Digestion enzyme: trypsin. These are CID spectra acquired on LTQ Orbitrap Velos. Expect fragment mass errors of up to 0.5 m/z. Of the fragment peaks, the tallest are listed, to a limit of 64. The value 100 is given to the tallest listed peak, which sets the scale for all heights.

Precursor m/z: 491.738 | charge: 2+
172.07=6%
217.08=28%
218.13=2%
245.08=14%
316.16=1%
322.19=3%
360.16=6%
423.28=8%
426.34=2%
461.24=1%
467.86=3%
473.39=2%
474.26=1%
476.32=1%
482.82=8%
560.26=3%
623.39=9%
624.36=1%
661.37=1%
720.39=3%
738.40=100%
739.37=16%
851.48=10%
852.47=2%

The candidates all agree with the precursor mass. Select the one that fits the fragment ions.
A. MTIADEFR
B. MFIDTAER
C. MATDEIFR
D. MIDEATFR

Answer: D

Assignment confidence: secure
Interpreted peaks: 738.40: y6, 217.08: a2, 739.37: y6 iso1, 245.08: b2, 851.48: y7, 623.39: y5, 482.82: precursor-18^2, 423.28: y3, 360.16: b3, 720.39: y6-18, 560.26: b5, 322.19: y2, 852.47: y7 iso1, 624.36: y5 iso1, 661.37: b6, 476.32: y4-18